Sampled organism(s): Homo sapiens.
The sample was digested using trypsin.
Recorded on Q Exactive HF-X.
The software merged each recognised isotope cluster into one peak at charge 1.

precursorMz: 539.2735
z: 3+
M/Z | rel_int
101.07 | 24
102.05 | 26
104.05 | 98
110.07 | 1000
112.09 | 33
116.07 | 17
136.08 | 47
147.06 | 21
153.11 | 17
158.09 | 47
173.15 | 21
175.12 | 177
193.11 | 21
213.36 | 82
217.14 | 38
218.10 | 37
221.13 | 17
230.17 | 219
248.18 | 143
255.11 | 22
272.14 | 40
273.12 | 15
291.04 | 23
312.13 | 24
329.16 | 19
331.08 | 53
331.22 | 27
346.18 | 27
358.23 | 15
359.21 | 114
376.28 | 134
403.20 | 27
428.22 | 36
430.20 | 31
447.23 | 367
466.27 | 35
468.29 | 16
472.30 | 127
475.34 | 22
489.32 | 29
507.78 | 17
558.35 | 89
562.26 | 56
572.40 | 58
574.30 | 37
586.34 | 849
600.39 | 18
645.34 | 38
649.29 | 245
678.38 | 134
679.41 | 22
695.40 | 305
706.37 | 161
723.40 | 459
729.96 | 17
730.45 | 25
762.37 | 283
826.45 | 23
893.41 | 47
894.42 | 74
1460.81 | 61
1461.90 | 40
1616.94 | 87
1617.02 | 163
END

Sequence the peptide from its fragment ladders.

Precursor neutral mass is 1614.799 Da (m/z 539.2735, charge state 3+).

Take water plus a proton (19.018) as the start and read the y series from the C-terminus:
y1 175.12: +156.10 = R
y3 346.18: +171.06 = a gap consistent with G + N
y4 447.23: +101.05 = T
y5 562.26: +115.03 = D
y6 649.29: +87.03 = S
y7 762.37: +113.08 = L/I
y8 893.41: +131.04 = M
Mass difference, last y ion to MH+: 722.40 = an open gap

b series, read from the N-terminus, starting from a proton (1.007):
b1 359.21: +358.20 = E with the terminal +229.16
b2 472.30: +113.09 = L/I
b3 586.34: +114.04 = N
b4 723.40: +137.06 = H

That gives (tmt)-ELNHMLSDT(171.06 Da)R; these steps do not settle the rest. L stands for leucine or isoleucine, which have the same mass.

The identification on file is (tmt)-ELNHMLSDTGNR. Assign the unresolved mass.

171.06 = GN (calculated 171.064)
The whole peptide comes to 1614.799 Da, against 1614.799 measured.

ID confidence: almost certain, 99%
Ion assignments:
- imm E, 102.05
- imm M, 104.05
- imm H, 110.07
- imm R-NH3, 112.09
- y1-NH3, 158.09
- y1, 175.12
- cleaved tag, 230.17
- y2-NH3, 272.14
- y5-NH3++, 273.12
- y3-NH3, 329.16
- a1, 331.22
- y3, 346.18
- b1, 359.21
- y4-NH3, 430.20
- y4, 447.23
- b2, 472.30
- a3, 558.35
- y5, 562.26
- b3, 586.34
- y6, 649.29
- a4, 695.40
- b4-NH3, 706.37
- b4, 723.40
- y7, 762.37
- y8, 893.41